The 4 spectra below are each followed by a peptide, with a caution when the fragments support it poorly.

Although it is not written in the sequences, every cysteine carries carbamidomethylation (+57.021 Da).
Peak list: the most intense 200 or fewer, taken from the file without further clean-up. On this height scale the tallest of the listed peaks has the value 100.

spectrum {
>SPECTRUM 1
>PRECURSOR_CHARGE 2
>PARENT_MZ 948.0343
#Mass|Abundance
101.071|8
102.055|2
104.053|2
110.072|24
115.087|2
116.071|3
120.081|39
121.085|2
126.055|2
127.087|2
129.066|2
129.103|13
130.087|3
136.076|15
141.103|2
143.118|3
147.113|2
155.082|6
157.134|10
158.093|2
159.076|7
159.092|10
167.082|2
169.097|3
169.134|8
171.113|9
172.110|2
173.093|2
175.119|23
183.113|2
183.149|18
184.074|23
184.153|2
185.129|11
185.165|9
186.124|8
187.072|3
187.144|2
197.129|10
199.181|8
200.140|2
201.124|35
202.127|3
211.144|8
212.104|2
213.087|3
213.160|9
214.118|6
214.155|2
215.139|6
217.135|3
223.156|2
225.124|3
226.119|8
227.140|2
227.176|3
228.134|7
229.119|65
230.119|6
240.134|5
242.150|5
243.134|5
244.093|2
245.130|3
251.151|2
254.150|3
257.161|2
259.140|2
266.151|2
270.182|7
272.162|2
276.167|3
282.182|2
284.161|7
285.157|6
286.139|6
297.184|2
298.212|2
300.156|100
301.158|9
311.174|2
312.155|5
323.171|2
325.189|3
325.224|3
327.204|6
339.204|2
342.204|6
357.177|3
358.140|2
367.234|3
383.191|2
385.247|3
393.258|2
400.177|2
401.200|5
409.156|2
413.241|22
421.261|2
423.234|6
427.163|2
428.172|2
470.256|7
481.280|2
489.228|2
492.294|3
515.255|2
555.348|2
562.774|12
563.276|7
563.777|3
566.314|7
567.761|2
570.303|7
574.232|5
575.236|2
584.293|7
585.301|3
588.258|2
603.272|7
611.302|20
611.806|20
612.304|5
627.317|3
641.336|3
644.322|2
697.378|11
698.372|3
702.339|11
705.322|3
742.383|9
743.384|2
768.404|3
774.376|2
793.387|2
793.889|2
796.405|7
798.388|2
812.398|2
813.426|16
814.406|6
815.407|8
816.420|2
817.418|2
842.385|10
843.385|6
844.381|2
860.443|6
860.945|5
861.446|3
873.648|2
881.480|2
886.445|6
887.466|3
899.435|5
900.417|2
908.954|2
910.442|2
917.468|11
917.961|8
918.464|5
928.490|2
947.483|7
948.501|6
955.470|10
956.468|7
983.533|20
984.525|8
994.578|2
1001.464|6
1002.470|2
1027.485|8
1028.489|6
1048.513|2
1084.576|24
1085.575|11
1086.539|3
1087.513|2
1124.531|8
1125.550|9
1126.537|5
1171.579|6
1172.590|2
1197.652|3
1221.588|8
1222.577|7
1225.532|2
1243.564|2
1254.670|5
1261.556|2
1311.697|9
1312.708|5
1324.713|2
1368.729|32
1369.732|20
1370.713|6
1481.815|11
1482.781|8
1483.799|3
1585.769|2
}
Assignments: [(175.119, "y1 +R"), (276.167, "y2 +T"), (423.234, "y3 +F"), (570.303, "y4 +F"), (641.336, "y5 +A"), (742.383, "y6 +T"), (813.426, "y7 +A"), (983.533, "y9 +GL"), (1084.576, "y10 +T"), (1197.652, "y11 +L"), (1254.670, "y12 +G"), (1311.697, "y13 +G"), (1368.729, "y14 +G"), (1481.815, "y15 +L"), (229.119, "b2 +DI"), (300.156, "b3 +A"), (413.241, "b4 +I"), (697.378, "b8"), (158.093, "y1-17"), (259.140, "y2-17"), (796.405, "y7-17"), (201.124, "a2"), (272.162, "a3"), (385.247, "a4"), (143.118, "internal LG-28"), (155.082, "internal AT-18"), (157.134, "internal IA-28"), (159.076, "internal TG"), (171.113, "internal LG"), (173.093, "internal AT"), (185.129, "internal IA"), (187.144, "internal LT-28"), (197.129, "internal LT-18"), (199.181, "internal IL-28"), (215.139, "internal LT"), (227.176, "internal IL"), (228.134, "internal LGG"), (242.150, "internal GLA"), (285.157, "internal LGGG"), (298.212, "internal IAI"), (120.081, "immonium F"), (121.085, "immonium F+i"), (202.127, "a2+i"), (301.158, "b3+i"), (743.384, "y6+i"), (1085.575, "y10+i"), (1312.708, "y13+i"), (1369.732, "y14+i")]
Proposed sequence: DIAILGGGLTGLATAFFTR isolated at M+1 [firm]
Modified residues: none
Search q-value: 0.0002
Neutral mass: 1894.054 Da (M+1 peak)

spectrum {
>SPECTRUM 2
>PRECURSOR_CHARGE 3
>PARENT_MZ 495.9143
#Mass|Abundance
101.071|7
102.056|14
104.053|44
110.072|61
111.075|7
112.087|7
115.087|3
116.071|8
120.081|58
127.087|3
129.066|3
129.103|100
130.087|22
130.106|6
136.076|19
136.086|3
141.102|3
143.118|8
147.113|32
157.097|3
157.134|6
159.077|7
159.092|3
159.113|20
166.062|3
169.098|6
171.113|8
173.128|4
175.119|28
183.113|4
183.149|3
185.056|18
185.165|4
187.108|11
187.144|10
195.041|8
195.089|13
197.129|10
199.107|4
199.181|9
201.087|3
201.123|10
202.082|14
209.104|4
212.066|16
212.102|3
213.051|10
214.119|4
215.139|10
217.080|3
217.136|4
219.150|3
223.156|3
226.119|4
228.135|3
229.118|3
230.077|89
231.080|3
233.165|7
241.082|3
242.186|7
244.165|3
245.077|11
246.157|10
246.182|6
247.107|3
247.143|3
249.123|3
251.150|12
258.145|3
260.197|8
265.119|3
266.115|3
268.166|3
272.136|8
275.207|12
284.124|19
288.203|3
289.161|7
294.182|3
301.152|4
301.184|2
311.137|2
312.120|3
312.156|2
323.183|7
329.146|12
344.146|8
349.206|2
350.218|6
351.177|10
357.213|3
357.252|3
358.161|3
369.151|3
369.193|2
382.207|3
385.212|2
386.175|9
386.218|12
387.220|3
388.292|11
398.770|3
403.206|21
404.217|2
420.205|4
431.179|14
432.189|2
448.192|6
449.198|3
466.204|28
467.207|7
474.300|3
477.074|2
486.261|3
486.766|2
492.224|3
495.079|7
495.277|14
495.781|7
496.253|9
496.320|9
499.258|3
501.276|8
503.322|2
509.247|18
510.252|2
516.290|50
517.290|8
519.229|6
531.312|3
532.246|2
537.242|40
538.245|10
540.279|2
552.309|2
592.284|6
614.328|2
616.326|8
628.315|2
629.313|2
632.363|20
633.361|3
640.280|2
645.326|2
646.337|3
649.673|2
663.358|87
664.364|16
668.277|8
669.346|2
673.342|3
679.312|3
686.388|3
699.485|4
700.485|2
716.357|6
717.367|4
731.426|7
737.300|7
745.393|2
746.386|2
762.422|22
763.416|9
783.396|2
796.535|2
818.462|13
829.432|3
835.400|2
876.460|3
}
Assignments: nothing assigned
Proposed sequence: no reliable match
Neutral mass: 1484.721 Da

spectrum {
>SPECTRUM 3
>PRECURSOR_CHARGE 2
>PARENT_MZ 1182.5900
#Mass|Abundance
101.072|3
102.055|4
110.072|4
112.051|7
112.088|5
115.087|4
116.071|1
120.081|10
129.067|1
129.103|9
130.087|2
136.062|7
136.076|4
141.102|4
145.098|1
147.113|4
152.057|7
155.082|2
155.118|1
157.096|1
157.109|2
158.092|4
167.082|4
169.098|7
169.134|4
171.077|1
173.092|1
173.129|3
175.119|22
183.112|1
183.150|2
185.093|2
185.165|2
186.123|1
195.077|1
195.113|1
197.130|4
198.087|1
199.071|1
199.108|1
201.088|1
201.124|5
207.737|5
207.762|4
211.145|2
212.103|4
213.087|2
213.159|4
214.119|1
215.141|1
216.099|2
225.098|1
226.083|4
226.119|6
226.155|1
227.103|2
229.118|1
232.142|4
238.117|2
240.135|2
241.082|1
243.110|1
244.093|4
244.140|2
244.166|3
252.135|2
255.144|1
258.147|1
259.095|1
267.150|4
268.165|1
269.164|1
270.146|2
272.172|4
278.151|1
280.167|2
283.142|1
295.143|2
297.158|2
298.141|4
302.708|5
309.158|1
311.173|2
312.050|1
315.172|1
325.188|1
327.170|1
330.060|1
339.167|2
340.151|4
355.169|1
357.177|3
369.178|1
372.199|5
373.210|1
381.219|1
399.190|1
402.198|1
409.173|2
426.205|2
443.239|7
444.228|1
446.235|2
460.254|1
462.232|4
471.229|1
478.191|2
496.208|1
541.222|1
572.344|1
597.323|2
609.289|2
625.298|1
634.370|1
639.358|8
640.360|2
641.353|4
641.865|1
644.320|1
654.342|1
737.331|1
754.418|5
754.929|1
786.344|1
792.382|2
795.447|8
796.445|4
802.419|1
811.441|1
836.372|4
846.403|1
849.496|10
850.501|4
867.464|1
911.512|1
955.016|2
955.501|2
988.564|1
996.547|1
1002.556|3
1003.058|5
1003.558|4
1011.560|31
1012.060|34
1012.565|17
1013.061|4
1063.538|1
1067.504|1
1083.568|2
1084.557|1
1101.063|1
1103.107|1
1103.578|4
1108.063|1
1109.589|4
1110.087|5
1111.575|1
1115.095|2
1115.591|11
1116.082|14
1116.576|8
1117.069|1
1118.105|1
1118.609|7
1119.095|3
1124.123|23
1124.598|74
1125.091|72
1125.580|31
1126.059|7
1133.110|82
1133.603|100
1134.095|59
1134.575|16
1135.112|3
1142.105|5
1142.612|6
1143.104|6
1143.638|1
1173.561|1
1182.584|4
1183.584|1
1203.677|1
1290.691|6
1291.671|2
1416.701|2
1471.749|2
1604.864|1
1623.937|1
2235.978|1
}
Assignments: [(175.119, "y1 +R"), (541.222, "y5"), (737.331, "y7 +PV"), (1103.578, "y10 +RPL"), (244.093, "b2 +QD"), (357.177, "b3 +L"), (644.320, "b6 +SSI"), (1416.701, "b13"), (157.109, "y1-18"), (158.092, "y1-17"), (244.140, "y2-98"), (315.172, "y3-98"), (372.199, "y4-98"), (443.239, "y5-98"), (639.358, "y7-98"), (849.496, "y9-98"), (754.418, "y15-98^2"), (811.441, "y16-98^2"), (911.512, "y18-98^2"), (955.016, "y19-98^2"), (1011.560, "y20-98^2"), (226.083, "b2-18"), (339.167, "b3-18"), (340.151, "b3-17"), (426.205, "b4-18"), (101.072, "a1"), (216.099, "a2"), (1133.110, "p-98^2"), (1173.561, "p-17^2"), (268.165, "internal PVA"), (325.188, "internal PVAG"), (402.198, "internal SSIN"), (112.088, "immonium R-17"), (640.360, "y7-98+i"), (850.501, "y9-98+i"), (1012.060, "y20-98^2+i"), (1012.565, "y20-98^2+2i"), (1013.061, "y20-98^2+3i"), (1133.603, "p-98^2+i"), (1134.095, "p-98^2+2i")]
Proposed sequence: QDLSSINSISSQRPLPVAGAS(+79.97)R isolated at M+1 [good]
Modified residues: phosphorylation on S21
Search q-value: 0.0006
Neutral mass: 2363.165 Da (M+1 peak)

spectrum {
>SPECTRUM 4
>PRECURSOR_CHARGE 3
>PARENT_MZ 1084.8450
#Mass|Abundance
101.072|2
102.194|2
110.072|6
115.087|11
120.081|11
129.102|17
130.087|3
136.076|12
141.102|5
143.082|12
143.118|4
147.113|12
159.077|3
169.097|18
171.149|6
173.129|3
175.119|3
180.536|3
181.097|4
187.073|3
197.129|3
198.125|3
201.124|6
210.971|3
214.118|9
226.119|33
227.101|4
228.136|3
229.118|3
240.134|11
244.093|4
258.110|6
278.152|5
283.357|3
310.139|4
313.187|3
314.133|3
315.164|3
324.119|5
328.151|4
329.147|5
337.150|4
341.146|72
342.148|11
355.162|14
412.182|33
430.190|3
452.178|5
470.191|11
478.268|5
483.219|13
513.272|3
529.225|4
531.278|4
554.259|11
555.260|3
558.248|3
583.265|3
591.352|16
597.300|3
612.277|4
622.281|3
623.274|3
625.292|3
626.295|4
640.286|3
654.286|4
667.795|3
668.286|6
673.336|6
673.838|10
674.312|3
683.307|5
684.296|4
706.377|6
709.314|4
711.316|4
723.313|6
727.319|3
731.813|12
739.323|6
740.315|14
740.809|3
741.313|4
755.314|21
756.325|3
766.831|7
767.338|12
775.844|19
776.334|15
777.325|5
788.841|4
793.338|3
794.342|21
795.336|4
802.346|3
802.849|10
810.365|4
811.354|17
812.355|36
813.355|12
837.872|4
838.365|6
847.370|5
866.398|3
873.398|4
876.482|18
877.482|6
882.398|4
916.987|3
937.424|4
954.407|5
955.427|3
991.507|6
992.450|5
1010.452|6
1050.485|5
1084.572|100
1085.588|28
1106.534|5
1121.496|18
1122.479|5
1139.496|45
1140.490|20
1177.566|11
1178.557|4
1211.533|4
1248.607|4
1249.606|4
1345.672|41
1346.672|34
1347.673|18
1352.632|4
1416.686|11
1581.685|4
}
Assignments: [(147.113, "y1 +K"), (278.152, "y2 +M"), (478.268, "y4 +SL"), (591.352, "y5 +L"), (706.377, "y6 +D"), (876.482, "y8 +GL"), (991.507, "y9 +D"), (1106.534, "y10 +D"), (1177.566, "y11 +A"), (1248.607, "y12 +A"), (1345.672, "y13 +P"), (673.336, "y13^2"), (1416.686, "y14 +A"), (430.190, "b4"), (654.286, "b6 +SH"), (812.355, "b8 +SA"), (1010.452, "b10 +PT"), (1139.496, "b11 +E"), (740.315, "b14^2 +PQD"), (775.844, "b15^2 +A"), (811.354, "b16^2 +A"), (882.398, "b18^2 +AA"), (129.102, "y1-18"), (130.087, "y1-17"), (412.182, "b4-18"), (723.313, "b7-18"), (794.342, "b8-18"), (992.450, "b10-18"), (1121.496, "b11-18"), (1122.479, "b11-17"), (731.813, "b14-17^2"), (766.831, "b15-18^2"), (802.346, "b16-18^2"), (802.849, "b16-17^2"), (837.872, "b17-18^2"), (838.365, "b17-17^2"), (873.398, "b18-18^2"), (115.087, "internal AA-28"), (141.102, "internal AP-28"), (143.082, "internal AA"), (159.077, "internal SA"), (169.097, "internal AP"), (173.129, "internal LS-28"), (198.125, "internal PQ-28"), (201.124, "internal LS"), (214.118, "internal AAA"), (226.119, "internal PQ"), (227.101, "internal EP"), (229.118, "internal LD"), (240.134, "internal AAP"), (244.093, "internal QD"), (258.110, "internal DAA"), (310.139, "internal PTE-18"), (328.151, "internal PTE"), (329.147, "internal DAAA"), (337.150, "internal EPQ-18"), (341.146, "internal PQD"), (355.162, "internal EPQ"), (483.219, "internal PQDAA"), (554.259, "internal PQDAAA"), (668.286, "internal PTEPQD"), (101.072, "immonium Q"), (110.072, "immonium H"), (342.148, "internal PQD+i"), (555.260, "internal PQDAAA+i"), (673.838, "y13^2+i"), (767.338, "b15-18^2+i"), (813.355, "b8+i"), (877.482, "y8+i"), (1140.490, "b11+i"), (1249.606, "y12+i"), (1346.672, "y13+i"), (1347.673, "y13+2i")]
Proposed sequence: ETAQSHSAPTEPQDAAAAAAPAADDGLDLSLMK isolated at M+2 [good]
Modified residues: none
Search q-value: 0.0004
Neutral mass: 3251.513 Da (M+2 peak)

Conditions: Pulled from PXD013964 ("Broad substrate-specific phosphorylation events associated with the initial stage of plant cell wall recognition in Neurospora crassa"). The sample was prepared from Neurospora crassa. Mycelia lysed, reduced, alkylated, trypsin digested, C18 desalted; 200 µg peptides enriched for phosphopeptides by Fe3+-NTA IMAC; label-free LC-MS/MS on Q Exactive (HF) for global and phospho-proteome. Protease for the digest: trypsin.